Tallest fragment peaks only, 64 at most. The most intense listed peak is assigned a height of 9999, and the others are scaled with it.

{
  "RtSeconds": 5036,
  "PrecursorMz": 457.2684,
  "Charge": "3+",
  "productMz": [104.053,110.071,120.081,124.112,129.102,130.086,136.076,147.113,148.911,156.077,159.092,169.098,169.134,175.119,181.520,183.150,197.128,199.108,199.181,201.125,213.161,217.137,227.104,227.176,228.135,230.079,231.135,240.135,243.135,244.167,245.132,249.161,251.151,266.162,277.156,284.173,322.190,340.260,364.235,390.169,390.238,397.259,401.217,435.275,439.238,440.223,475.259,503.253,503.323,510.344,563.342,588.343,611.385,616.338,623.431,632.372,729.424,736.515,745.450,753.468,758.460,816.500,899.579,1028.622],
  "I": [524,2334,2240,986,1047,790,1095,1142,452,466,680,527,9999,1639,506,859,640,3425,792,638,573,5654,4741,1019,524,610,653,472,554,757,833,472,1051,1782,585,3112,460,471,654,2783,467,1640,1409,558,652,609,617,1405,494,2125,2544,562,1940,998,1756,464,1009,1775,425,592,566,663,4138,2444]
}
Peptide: LMPEYLLLLHK, very strong, 99%
Modified residues: none; Elemental formula: C66H108N14O15S; Intensity explained: 48%; Bonds covered: 9 of 10; Taxon: Toxoplasma gondii; Precursor neutral mass: 1368.783 Da
Peak identities: 104.053 imm. M | 110.071 imm. H | 129.102 y1-H2O | 130.086 y1-NH3 | 136.076 imm. Y | 147.113 y1 | 217.137 a2 | 245.132 b2 | 266.162 y2-H2O | 284.173 y2 | 340.260 int. LLL | 364.235 int. LLH | 390.169 int. PEY | 397.259 y3 | 503.253 int. PEYL | 510.344 y4 | 563.342 y9^2+ | 616.338 int. PEYLL | 623.431 y5 | 729.424 int. PEYLLL | 736.515 y6 | 899.579 y7 | 1028.622 y8

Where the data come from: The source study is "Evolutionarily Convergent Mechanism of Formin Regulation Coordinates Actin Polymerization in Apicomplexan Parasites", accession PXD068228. Organism(s): Toxoplasma gondii ME49. Conditions of this sample: strain: ME49; extract: in-gel tryptic digest. The proteins had been digested by trypsin. Spectra from Orbitrap Eclipse.